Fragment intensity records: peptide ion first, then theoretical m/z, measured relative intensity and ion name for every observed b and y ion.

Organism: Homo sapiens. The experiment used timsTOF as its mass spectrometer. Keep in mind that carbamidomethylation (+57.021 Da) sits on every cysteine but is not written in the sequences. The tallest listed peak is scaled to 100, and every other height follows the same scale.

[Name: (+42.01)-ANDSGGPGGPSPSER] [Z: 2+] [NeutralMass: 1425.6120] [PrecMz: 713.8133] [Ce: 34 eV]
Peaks
* 672.331 100 [y6]
* 883.427 66 [y9]
* 544.200 52 [b6]
* 729.353 51 [y7]
* 997.470 49 [y11]
* 786.374 47 [y8]
* 488.246 45 [y4]
* 343.125 44 [b3]
* 698.274 44 [b8]
* 391.194 42 [y3]
* 1199.529 41 [y13]
* 228.098 39 [b2]
* 430.157 38 [b4]
* 304.162 37 [y2]
* 1084.502 31 [y12]
* 641.253 30 [b7]
* 575.278 29 [y5]
* 940.448 27 [y10]
* 755.295 22 [b9]
* 487.178 17 [b5]
* 939.380 15 [b11]
* 1123.465 11 [b13]

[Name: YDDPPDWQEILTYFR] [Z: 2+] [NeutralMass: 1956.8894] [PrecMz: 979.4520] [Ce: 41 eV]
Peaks
* 586.298 100 [y4]
* 394.124 59 [b3]
* 485.251 57 [y3]
* 703.257 47 [b6]
* 1069.568 38 [y8]
* 491.177 37 [b4]
* 322.187 36 [y2]
* 1017.395 32 [b8]
* 699.382 31 [y5]
* 1564.779 29 [y12]
* 1467.727 27 [y11]
* 889.336 25 [b7]
* 1146.438 25 [b9]
* 1255.647 21 [y9]
* 941.509 20 [y7]

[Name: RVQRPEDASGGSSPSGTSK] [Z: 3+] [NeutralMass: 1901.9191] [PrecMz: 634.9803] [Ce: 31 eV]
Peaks
* 441.233 100 [b7^2]
* 620.805 70 [b12^2]
* 577.289 42 [b11^2]
* 335.193 41 [y3]
* 633.776 33 [y14^2]
* 784.874 28 [b16^2]
* 682.302 27 [y15^2]
* 479.246 25 [y5]
* 664.321 21 [b13^2]
* 864.406 20 [y10]
* 1137.502 19 [y13]
* 576.299 19 [y6]
* 1022.475 19 [y12]
* 807.384 12 [y9]
* 951.438 12 [y11]

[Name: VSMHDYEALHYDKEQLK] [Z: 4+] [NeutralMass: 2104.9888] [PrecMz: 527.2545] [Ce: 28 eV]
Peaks
* 467.192 100 [b8^2]
* 622.835 80 [y10^2]
* 587.317 76 [y9^2]
* 530.775 73 [y8^2]
* 731.309 73 [b12^2]
* 862.340 71 [b7]
* 1060.542 66 [y8]
* 826.402 65 [y13^2]
* 768.888 61 [y12^2]
* 570.234 54 [b5]
* 455.207 52 [b4]
* 733.297 51 [b6]
* 462.245 48 [y7^2]
* 388.255 42 [y3]
* 795.356 42 [b13^2]
* 1373.706 39 [y11]
* 517.298 35 [y4]
* 894.931 32 [y14^2]
* 645.393 29 [y5]
* 923.483 25 [y7]
* 760.420 18 [y6]

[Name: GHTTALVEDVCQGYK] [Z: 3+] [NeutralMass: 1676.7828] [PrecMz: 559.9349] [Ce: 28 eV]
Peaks
* 581.304 100 [b6]
* 499.716 47 [y8^2]
* 680.373 43 [b7]
* 809.415 43 [b8]
* 655.287 41 [y5]
* 998.425 38 [y8]
* 340.690 35 [b7^2]
* 367.198 34 [y3]
* 405.211 32 [b8^2]
* 468.220 28 [b5]
* 656.304 23 [b12^2]
* 754.355 21 [y6]
* 310.176 21 [y2]
* 924.442 21 [b9]
* 435.195 20 [y7^2]
* 869.382 20 [y7]
* 495.256 18 [y4]
* 1023.511 15 [b10]
* 1097.493 11 [y9]